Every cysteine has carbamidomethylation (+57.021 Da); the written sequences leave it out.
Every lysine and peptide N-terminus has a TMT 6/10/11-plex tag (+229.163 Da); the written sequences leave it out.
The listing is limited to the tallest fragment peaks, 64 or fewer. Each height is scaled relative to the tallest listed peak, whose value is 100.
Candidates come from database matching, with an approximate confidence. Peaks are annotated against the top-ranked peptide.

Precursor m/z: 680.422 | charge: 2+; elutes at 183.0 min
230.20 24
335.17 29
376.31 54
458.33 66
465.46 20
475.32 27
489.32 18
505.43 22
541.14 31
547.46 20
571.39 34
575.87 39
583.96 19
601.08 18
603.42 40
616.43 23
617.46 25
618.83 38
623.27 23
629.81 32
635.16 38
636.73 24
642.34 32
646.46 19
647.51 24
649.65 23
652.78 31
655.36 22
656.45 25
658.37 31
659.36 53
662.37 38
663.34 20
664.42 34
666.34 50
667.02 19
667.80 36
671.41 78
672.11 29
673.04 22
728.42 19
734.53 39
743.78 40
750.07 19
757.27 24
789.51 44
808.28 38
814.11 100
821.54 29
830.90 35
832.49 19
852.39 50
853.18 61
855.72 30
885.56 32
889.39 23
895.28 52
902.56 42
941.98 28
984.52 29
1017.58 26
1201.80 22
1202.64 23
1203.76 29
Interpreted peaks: y1 376.31; b2 458.33; y2 475.32; b3 571.39; y3 603.42; prec-H2O^2+ 671.41; y4 789.51; b5 885.56; y5 902.56; b6 984.52; y6 1017.58
Best match: LDLWQVK
Est. probability: 0.99
Chemical formula: C59[13C]8H108N12[15N]2O15
Calculated mass: 1358.8328 Da
Matched intensity: 22%
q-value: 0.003
Neutral mass: 1358.829 Da
Specificity: one end was not made by the enzyme
Residues the ladder does not order: none

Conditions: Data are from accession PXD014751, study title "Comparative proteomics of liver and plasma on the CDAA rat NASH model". This one is from Rattus norvegicus. Digestion of the proteins employed trypsin. Data were collected with CID fragmentation on Orbitrap Fusion Lumos. Fragments were measured at unit resolution, so match them within 0.5 m/z.